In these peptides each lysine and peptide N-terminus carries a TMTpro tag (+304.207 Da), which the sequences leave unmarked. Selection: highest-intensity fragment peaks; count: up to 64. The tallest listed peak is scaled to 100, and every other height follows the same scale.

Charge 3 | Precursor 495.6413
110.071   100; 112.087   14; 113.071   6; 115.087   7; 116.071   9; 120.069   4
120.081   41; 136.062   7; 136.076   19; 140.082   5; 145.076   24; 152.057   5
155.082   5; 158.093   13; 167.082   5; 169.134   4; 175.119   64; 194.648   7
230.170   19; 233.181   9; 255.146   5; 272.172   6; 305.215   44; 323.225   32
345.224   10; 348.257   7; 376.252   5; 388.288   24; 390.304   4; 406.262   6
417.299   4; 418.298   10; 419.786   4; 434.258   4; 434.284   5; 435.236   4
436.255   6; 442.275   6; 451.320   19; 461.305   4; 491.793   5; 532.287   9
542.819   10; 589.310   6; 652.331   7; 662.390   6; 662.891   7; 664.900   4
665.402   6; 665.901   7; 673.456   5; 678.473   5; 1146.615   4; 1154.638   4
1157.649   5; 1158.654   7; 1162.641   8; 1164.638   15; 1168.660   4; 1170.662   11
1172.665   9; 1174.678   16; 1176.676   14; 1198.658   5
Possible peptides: {"TMDKIIR": "probable, 90%"}
Modifications: only the fixed ones
Monoisotopic mass: 1483.9042 Da
Error: -1.4 ppm
Cleavages seen: 4 of 6
Source protein: Ribosomal protein S6 kinase beta-2 (RPS6KB2, Q9UBS0)
Protein positions: 277-283
Observed mass: 1483.902 Da
Residues whose order the peaks leave open: M2-D3
Annotated peaks: 175.119 (y1) | 305.215 (cleaved tag) | 112.087 (imm R-NH3) | 158.093 (y1-NH3) | 542.819 (b4^2) | 652.331 (b3) | 406.262 (b1) | 417.299 (y4^2)

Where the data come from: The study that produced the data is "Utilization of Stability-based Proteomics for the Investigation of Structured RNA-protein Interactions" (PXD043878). Sample species: Homo sapiens. The enzyme used for digestion was trypsin. MS/MS on Orbitrap Exploris 480, fragmentation by HCD.